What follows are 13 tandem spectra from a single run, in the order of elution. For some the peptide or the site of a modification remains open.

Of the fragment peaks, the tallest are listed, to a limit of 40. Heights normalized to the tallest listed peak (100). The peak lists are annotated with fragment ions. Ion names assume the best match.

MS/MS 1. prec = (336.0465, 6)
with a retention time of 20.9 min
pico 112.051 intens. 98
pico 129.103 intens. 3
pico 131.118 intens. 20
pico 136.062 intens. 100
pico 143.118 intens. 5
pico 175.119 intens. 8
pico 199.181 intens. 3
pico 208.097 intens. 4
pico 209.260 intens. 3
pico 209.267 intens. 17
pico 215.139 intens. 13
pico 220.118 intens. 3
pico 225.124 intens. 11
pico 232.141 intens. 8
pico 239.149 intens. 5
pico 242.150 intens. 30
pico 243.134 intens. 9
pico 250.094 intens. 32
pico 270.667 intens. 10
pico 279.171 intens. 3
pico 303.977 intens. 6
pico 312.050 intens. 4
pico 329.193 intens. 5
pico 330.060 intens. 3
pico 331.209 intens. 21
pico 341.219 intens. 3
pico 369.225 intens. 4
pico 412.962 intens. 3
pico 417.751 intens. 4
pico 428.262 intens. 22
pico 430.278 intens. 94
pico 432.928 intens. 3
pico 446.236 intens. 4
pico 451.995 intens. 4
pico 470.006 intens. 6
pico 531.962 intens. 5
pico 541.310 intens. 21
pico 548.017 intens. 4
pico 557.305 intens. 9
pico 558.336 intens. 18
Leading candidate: unidentified

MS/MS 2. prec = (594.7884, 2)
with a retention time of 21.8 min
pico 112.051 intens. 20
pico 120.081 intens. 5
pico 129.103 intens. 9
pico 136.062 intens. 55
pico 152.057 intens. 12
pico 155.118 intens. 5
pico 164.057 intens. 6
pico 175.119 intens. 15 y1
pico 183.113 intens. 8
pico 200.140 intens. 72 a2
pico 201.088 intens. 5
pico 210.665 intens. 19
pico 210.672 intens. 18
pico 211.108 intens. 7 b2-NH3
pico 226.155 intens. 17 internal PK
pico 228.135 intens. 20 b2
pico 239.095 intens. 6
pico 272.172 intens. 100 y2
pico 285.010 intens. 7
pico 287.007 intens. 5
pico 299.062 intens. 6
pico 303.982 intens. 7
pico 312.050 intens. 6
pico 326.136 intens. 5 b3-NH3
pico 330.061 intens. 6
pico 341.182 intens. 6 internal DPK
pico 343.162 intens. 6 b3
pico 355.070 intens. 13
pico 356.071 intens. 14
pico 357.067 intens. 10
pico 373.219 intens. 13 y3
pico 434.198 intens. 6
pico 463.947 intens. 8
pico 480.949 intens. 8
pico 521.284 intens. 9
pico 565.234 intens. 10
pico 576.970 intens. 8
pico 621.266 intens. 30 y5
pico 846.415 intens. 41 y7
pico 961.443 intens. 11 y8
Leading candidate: NIDPKPC(triox)TPR [90%]
Intensity explained: 54%; Cleavages seen: 6 of 9; Stretches of unproven order: N1-I2, P4-K5, P6-C7

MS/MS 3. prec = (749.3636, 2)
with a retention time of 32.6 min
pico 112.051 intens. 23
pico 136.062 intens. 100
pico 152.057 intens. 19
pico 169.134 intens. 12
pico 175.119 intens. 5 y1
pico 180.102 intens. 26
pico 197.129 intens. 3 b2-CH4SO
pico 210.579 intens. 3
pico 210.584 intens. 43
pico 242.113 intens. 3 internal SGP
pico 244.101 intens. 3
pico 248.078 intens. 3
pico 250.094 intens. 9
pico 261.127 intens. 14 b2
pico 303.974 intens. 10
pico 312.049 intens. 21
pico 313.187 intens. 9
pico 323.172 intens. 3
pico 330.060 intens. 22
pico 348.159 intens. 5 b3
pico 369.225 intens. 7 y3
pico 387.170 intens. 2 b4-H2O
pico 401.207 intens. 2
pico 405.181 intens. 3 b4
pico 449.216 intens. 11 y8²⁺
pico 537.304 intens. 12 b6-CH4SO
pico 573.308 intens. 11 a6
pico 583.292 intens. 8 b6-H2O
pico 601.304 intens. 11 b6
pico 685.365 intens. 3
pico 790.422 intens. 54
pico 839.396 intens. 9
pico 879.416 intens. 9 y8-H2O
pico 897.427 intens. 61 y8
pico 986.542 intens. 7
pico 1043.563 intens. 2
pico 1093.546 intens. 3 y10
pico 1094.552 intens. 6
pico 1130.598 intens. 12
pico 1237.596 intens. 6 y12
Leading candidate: LM(ox)SGPVPP(ox)SAC(cam)PPR [20%] / LM(ox)SGPVP(ox)PSAC(cam)PPR [20%]
Too few site-determining ions to place the modification firmly.

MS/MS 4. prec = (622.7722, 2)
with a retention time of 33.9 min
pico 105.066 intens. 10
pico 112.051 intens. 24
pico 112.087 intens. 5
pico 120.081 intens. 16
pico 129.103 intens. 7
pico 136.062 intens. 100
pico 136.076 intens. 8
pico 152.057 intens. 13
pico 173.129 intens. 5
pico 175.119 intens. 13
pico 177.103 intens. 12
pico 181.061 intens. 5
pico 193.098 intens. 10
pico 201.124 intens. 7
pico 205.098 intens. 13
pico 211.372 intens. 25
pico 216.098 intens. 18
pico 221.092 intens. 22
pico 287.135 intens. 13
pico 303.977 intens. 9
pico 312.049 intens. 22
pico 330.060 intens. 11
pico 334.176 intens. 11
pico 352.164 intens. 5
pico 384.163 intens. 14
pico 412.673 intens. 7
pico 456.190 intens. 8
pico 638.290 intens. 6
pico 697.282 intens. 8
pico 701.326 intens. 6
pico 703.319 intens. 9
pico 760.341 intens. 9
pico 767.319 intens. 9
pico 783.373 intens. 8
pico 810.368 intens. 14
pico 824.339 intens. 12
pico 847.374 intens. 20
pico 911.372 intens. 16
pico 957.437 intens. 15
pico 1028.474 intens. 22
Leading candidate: none found

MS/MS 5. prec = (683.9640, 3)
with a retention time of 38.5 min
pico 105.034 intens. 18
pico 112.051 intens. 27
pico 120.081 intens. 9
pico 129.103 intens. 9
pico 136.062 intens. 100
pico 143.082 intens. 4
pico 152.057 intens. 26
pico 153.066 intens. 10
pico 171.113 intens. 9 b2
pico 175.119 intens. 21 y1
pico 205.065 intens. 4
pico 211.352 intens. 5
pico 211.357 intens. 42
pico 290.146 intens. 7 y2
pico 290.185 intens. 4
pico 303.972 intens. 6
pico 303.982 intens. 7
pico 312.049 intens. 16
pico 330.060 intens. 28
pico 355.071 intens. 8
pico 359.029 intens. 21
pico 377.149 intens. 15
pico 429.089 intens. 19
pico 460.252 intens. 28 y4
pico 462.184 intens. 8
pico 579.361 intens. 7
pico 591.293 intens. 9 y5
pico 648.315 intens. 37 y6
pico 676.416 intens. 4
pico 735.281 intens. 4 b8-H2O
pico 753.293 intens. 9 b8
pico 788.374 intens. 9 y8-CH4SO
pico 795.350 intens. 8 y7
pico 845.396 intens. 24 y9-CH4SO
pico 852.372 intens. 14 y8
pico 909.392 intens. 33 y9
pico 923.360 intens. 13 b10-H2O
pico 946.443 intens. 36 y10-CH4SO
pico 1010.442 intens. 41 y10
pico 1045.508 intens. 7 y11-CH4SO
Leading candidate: LGGSMSGM(diox)STVTGGM(ox)GMGLDR [50%] / LGGSM(diox)SGMSTVTGGM(ox)GMGLDR [40%]
Too few site-determining ions to place the modification firmly.

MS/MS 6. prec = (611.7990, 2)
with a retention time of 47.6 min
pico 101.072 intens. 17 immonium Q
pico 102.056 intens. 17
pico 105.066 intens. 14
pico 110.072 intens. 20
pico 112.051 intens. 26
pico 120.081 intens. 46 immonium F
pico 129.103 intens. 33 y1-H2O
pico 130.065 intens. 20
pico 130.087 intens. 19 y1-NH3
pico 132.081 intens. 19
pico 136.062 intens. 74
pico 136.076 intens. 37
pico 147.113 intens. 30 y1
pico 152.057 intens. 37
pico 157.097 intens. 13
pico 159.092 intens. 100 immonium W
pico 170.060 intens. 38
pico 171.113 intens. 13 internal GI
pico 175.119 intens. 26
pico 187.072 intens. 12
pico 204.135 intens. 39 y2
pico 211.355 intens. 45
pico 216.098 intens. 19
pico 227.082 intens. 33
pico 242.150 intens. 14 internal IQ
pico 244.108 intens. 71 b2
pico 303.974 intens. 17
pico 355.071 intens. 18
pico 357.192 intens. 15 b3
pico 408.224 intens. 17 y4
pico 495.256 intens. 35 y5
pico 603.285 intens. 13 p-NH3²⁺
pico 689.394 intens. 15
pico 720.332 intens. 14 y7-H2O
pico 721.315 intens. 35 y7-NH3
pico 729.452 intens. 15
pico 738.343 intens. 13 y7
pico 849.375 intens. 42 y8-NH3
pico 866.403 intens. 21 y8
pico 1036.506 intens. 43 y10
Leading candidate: WGIQQN(deam)SGFGK [95%]
Intensity explained: 55%; Cleavages seen: 8 of 10; Stretches of unproven order: Q5-N6, G8-F9

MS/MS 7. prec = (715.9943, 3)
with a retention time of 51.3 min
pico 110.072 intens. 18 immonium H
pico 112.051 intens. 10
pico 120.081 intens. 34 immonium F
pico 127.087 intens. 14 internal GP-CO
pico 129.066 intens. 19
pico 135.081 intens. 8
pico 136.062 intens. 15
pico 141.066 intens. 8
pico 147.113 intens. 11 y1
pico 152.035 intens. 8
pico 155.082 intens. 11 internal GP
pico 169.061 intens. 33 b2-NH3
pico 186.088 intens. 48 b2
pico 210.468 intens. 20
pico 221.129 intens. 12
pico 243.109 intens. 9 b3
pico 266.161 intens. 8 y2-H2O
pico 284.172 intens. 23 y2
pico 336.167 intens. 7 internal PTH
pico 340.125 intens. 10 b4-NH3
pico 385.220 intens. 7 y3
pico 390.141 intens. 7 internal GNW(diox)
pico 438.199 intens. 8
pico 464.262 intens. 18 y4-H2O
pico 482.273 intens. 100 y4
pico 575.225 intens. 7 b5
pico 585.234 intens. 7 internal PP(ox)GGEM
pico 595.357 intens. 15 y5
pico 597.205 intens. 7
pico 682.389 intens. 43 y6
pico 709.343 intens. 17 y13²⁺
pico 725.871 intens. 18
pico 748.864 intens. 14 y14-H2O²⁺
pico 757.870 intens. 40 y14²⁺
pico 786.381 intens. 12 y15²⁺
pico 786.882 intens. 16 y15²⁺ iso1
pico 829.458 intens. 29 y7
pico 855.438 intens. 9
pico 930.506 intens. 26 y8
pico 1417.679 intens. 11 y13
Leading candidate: GQGNW(diox)GPP(ox)GGEMTFSIPTHK [50%] / GQGNW(diox)GPPGGEM(ox)TFSIPTHK [35%]
Too few site-determining ions to place the modification firmly.

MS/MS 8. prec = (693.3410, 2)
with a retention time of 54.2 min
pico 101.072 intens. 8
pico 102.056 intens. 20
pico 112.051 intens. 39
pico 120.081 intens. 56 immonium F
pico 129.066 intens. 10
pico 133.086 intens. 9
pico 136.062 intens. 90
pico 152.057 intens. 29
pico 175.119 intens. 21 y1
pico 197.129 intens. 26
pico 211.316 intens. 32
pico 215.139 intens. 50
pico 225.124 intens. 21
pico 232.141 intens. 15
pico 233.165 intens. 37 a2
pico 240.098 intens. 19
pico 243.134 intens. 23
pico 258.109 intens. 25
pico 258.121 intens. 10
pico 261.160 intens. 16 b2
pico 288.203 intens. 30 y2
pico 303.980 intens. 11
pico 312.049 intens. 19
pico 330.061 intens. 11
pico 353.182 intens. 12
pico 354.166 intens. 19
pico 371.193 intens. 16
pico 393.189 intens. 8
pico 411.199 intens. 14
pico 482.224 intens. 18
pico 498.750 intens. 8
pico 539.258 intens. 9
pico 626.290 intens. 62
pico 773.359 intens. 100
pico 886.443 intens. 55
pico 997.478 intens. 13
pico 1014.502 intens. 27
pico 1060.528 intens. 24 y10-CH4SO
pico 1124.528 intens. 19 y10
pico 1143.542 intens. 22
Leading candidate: FLGTTDM(ox)SIDLR with an M+1 precursor [30%]

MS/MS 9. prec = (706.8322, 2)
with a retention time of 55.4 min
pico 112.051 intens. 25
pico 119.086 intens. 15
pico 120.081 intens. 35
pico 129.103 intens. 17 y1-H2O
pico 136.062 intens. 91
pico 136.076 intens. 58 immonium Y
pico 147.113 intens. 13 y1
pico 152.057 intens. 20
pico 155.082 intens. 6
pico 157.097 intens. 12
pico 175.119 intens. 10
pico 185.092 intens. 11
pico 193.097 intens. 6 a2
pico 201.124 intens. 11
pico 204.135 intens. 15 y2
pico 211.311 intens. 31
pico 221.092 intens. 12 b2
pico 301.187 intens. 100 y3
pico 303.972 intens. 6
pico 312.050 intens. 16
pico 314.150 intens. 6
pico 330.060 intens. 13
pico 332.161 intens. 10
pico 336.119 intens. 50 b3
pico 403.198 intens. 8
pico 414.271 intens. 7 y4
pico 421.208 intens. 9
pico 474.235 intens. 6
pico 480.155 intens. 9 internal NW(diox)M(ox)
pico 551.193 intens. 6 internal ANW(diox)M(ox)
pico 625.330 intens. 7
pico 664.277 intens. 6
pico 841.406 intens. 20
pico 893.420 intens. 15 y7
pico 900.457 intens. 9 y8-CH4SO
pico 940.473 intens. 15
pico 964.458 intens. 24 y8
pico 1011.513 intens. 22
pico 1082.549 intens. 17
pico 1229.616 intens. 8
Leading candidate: YGDLANW(diox)M(ox)IPGK [85%]
Intensity explained: 44%; Cleavages seen: 8 of 11; Stretches of unproven order: Y1-G2, N6-M8

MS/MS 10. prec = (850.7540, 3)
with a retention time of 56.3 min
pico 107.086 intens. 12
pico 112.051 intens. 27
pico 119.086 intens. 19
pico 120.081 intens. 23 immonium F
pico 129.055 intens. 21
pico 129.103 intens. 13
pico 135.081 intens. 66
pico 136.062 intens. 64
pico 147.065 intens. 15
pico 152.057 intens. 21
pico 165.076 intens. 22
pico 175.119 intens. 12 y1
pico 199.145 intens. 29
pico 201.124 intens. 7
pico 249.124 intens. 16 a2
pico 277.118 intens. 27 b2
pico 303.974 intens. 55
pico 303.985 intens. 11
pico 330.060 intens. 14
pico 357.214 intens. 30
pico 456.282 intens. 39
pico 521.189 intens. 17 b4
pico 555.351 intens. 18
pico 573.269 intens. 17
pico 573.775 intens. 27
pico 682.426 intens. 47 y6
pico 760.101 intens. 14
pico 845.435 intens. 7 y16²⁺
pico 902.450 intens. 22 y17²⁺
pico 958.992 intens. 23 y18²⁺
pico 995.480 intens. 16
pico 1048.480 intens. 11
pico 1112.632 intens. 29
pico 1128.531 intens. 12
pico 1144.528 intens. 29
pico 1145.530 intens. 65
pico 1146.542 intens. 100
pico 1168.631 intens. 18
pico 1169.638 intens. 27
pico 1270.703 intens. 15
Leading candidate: FEEDIINSM(ox)SN(deam)SPATSKPPVTLR [70%] / FEEDIIN(deam)SM(ox)SNSPATSKPPVTLR [5%] / FEEDIINSMSN(deam)SP(ox)ATSKPPVTLR [5%]
Too few site-determining ions to place the modification firmly.

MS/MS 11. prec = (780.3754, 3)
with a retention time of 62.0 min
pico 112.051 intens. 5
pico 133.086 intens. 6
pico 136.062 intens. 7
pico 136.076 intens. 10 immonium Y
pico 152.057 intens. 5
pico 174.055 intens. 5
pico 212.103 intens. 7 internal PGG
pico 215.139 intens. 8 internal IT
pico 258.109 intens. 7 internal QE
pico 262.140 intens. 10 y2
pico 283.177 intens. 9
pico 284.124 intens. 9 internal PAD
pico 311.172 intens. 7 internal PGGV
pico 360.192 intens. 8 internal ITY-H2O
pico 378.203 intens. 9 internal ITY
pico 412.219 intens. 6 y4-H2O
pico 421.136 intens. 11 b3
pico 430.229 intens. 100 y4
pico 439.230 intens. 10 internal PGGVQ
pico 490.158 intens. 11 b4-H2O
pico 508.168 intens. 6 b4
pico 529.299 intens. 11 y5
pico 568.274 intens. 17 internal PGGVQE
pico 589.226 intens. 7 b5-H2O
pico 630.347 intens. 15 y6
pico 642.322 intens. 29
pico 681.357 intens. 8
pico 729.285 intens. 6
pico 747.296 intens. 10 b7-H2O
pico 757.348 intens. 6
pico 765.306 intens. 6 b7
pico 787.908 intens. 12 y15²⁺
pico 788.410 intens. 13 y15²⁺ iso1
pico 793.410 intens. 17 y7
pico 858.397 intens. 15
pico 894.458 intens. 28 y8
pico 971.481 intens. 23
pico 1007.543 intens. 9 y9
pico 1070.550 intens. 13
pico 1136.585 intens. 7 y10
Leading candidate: SDW(diox)SVGTPGGVQEITYTVPADK [85%]
Intensity explained: 73%; Cleavages seen: 11 of 21; Stretches of unproven order: S1-W3, V5-T7, P8-Q12, P19-A20, D21-K22

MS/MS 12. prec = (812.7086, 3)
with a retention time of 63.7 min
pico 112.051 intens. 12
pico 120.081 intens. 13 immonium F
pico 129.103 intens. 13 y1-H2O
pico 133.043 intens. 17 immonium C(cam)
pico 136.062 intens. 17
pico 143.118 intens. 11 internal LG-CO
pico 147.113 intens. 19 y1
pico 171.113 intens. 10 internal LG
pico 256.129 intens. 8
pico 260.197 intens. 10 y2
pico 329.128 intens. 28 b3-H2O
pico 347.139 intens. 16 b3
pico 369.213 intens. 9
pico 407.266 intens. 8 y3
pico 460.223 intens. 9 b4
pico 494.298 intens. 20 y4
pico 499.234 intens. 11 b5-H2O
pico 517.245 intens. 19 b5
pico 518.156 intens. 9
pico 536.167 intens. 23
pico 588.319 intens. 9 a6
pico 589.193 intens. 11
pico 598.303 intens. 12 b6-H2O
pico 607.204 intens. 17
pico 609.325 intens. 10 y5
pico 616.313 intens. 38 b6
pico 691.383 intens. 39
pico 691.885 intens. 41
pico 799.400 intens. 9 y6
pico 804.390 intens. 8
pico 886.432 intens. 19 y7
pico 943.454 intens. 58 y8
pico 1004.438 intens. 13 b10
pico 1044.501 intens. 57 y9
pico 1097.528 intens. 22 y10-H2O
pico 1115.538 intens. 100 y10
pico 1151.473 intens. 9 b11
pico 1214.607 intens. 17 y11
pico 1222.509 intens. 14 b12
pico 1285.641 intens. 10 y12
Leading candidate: VSC(cam)LGVTDDGM(ox)AVATGSW(kyn)DSFLK [90%]
Intensity explained: 75%; Cleavages seen: 17 of 22; Stretches of unproven order: V1-C3, T7-G10

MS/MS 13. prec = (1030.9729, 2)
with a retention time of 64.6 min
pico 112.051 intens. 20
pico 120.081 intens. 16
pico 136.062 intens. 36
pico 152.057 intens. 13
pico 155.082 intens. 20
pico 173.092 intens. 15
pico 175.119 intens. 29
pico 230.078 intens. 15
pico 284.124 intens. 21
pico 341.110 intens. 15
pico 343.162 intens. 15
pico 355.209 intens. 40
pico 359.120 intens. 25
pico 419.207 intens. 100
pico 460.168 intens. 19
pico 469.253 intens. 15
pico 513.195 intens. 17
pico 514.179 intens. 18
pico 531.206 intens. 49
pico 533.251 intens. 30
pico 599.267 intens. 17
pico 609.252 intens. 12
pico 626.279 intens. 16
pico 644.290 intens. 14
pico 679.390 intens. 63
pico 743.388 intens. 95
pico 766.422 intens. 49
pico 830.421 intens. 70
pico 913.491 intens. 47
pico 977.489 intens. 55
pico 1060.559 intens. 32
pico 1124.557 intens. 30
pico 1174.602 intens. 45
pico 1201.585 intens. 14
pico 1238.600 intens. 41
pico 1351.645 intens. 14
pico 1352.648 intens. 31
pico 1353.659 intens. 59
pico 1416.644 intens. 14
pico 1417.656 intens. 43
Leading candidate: no reliable match

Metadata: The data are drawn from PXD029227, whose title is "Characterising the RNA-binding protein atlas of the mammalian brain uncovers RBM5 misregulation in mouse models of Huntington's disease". The material is from Mus musculus. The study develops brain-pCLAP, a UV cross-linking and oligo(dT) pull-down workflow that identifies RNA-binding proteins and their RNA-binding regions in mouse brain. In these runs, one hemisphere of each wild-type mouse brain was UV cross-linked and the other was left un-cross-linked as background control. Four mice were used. Recorded for this sample: material: brain hemisphere dissociated cells; genotype: wild type (R6/2 littermate); treatment: UV cross-linked (254 nm); extract: oligo(dT) pull-down of RNA-bound peptides; method: Q Exactive HF, C18 nanoLC, DDA. Digestion enzyme: trypsin. For these spectra the fragmentation method was HCD.